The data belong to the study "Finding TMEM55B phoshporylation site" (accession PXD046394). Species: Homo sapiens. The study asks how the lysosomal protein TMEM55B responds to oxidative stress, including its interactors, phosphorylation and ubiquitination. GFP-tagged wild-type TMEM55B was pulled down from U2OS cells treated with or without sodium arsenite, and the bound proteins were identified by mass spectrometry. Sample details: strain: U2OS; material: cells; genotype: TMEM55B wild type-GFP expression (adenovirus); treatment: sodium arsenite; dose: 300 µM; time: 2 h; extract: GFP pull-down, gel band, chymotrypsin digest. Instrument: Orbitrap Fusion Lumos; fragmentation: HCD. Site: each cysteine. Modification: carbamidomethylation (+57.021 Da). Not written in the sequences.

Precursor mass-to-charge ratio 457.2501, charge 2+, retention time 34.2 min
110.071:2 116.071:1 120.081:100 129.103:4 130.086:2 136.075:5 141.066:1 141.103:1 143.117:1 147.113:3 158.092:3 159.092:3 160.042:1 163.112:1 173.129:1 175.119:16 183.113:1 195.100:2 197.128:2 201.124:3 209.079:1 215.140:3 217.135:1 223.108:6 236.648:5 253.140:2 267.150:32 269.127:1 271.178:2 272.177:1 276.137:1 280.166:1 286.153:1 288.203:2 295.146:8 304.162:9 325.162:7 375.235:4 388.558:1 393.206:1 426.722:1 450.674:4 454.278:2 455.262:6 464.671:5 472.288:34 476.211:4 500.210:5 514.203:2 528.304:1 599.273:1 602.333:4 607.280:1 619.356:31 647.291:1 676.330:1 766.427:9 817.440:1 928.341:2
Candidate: FFFPSLR (99%)
Modifications: none | Theoretical neutral mass: 912.4858 Da | Precursor error: -0.1 ppm | Matched intensity: 73% | Bond coverage: 6 of 6 | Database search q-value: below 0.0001
What each peak is: Imm-F = 120.08; y4 = 472.29; a2 = 267.15; y5 = 619.36; y1 = 175.12; y6 = 766.43; b2 = 295.15; y4-NH3 = 455.26; y4^2 = 236.65; y3 = 375.24; y5-NH3 = 602.33; y1-NH3 = 158.09; int SL = 201.12; y2-NH3 = 271.18; y4-H2O = 454.28; y2 = 288.20; int SL-CO = 173.13; int SL-H2O = 183.11